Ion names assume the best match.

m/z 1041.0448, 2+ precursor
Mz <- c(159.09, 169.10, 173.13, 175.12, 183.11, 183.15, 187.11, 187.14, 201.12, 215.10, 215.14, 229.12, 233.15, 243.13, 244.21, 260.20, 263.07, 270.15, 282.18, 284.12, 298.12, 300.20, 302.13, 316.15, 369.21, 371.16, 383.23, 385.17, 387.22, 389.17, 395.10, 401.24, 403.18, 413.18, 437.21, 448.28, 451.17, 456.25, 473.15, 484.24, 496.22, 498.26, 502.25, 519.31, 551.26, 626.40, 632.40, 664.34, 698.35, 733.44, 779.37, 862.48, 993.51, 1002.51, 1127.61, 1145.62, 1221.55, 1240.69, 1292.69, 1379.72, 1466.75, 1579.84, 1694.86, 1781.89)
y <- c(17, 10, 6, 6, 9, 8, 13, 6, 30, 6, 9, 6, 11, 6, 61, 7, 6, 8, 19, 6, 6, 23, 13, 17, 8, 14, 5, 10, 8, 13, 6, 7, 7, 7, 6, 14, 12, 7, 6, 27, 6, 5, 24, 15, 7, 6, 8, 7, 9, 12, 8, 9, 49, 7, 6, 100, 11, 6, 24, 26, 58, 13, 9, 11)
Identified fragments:
y(2)+: 260.20
y(4)+: 448.28
y(5)+: 519.31
y(6)+: 632.40
y(7)+: 733.44
y(8)+: 862.48
y(10)+: 1145.62
y(11)+: 1292.69
y(12)+: 1379.72
y(13)+: 1466.75
y(14)+: 1579.84
y(15)+: 1694.86
y(16)+: 1781.89
b(2)+: 201.12
b(4)+: 387.22
b(5)+: 502.25
y(10)-H2O+: 1127.61
b(2)-H2O+: 183.11
b(3)-H2O+: 282.18
b(4)-H2O+: 369.21
b(5)-H2O+: 484.24
a(2)+: 173.13
internal SV-H2O: 169.10
internal SV: 187.11
internal TL-CO: 187.14
internal TL: 215.14
internal DI: 229.12
internal VSD-H2O: 284.12
internal VSD: 302.13
internal SDI: 316.15
internal SVSD: 389.17
internal SDIS: 403.18
internal PWE: 413.18
internal PWETLA: 698.35
imm. W: 159.09
Rank 1: LSVSDISSFPWETLASTLK 99%
Mods: none
Molecular formula: C95H149N21O31
Calculated monoisotopic mass: 2080.0728 Da
Precursor error: +1.1 ppm
Explained intensity: 64%
Order taken from the database: L1-S2, P10-W11, S16-T17, L18-K19

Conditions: organism=Entamoeba histolytica HM-1:IMSS. Experimental condition: strain: HM-1:IMSS; material: trophozoites; genotype: empty vector (pEhEx-HA mock); treatment: DSP crosslinking; medium: BIS medium; extract: anti-HA co-immunoprecipitation eluate. For digestion, trypsin was used. Instrument of acquisition: Orbitrap Fusion Lumos.